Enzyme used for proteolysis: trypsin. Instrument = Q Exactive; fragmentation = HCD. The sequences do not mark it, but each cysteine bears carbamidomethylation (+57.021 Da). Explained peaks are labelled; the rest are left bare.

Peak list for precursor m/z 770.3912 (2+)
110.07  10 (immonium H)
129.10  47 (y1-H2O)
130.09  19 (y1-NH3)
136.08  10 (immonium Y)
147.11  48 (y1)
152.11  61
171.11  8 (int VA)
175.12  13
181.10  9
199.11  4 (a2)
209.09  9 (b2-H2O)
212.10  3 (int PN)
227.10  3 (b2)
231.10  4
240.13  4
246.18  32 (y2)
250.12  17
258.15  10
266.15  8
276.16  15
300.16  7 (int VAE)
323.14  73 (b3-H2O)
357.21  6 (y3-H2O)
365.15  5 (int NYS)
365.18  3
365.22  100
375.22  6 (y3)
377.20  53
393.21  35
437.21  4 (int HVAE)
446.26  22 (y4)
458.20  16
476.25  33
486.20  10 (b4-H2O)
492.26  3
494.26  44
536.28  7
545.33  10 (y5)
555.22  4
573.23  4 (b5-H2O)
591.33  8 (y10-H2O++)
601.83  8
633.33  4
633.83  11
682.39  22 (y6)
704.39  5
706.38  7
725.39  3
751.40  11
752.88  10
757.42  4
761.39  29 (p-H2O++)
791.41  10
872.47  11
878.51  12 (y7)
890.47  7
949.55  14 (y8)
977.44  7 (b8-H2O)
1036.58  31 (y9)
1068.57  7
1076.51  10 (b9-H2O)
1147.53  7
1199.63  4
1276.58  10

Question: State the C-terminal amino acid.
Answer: Lysine, written K.

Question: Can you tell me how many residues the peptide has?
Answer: Residues: 13.

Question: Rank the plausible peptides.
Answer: EPNYSAK[Crotonyl]HVAEVK - 99%

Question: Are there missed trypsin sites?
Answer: None present.

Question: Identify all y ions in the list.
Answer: y1, y2, y3, y4, y5, y6, y7, y8 and y9.

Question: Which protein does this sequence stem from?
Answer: Phospho-2-dehydro-3-deoxyheptonate aldolase, Phe-sensitive (aroG, P0AB92), residues 238 to 250.